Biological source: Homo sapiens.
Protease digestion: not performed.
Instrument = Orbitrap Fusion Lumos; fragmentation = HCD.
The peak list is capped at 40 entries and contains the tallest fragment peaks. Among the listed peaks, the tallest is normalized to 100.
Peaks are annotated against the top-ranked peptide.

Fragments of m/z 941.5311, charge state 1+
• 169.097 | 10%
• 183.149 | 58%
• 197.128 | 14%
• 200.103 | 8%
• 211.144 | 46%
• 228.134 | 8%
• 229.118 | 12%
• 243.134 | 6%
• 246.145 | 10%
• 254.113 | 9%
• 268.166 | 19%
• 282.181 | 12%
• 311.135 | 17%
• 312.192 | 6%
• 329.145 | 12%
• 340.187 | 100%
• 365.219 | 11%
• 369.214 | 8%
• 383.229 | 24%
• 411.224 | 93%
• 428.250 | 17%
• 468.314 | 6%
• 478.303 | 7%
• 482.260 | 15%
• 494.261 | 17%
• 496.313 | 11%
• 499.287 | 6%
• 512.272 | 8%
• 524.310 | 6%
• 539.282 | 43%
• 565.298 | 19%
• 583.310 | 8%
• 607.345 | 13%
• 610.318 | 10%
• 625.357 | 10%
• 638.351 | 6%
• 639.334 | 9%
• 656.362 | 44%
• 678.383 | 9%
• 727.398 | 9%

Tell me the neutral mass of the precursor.
A neutral mass of 940.524 Da follows from (m/z − 1.00728) × 1.

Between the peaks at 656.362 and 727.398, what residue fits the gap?
The gap comes to 71.036. The residue that fits is alanine (A), residue mass 71.037.

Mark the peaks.
228.134 → y2-H2O+
246.145 → y2+
282.181 → int. API
311.135 → int. EAQ-H2O
329.145 → int. EAQ
340.187 → int. PIE
365.219 → b4-H2O+
383.229 → b4+
411.224 → int. APIE
468.314 → a5+
478.303 → b5-H2O+
496.313 → b5+
539.282 → int. PIEAQ
607.345 → b6-H2O+
625.357 → b6+
638.351 → y6-H2O+
639.334 → y6-NH3+
656.362 → y6+
678.383 → b7-H2O+
727.398 → y7+

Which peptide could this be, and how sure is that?
ITAPIEAQV, probability 0.99

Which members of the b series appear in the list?
b4, b5 and b6.

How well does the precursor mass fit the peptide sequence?
The mass error is +0.9 ppm, as the calculated m/z is 941.5302.

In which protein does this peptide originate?
RNA-binding protein 5 (RBM5, P52756), residues 769 to 777.

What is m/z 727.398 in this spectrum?
The peak at m/z 727.398 is y7+: the last 7 residues (APIEAQV), charge 1+.